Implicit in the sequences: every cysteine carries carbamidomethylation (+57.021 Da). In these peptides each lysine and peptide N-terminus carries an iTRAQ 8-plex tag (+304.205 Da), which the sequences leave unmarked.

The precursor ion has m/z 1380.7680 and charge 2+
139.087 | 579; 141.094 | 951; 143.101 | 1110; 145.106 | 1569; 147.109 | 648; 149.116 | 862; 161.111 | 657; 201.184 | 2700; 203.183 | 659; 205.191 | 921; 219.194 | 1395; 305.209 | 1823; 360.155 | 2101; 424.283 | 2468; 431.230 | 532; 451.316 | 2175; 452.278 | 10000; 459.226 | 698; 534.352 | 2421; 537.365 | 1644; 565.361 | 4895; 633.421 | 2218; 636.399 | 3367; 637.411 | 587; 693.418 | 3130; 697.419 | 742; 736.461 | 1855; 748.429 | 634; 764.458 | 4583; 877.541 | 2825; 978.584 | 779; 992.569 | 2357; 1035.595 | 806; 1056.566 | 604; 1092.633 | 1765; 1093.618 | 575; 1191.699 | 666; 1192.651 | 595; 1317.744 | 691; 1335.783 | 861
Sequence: FLAGAITGGVGSVVGNPFDVM[+15.9949]K (prob. 99%)
Elemental formula: C111[13C]14H202N30[15N]2O35S; Precursor mass error: +2.6 ppm; Share of listed intensity explained: 75%; Bonds covered: 12 of 21; Protein: Uncharacterized protein (PTTT1_LOCUS16553, A0A8J9TJ69); Organism: Phaeodactylum tricornutum; Order taken from the database: G11-N16, P17-D19, V20-M21
Peak assignments:
305.209	cleaved tag
360.155	internal PFD
424.283	a1
451.316	y1
452.278	b1
534.352	y2-CH4SO
537.365	a2
565.361	b2
633.421	y3-CH4SO
636.399	b3
693.418	b4
697.419	y3
736.461	a5
764.458	b5
877.541	b6
978.584	b7
992.569	y6-CH4SO
1056.566	y6
1092.633	b9
1191.699	b10
1317.744	b12-H2O

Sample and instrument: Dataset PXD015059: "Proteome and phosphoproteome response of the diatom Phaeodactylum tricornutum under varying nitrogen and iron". Species sampled: Phaeodactylum tricornutum. Sample details: material: cells. The digestion used trypsin. For these measurements the instrument was LTQ Orbitrap Velos.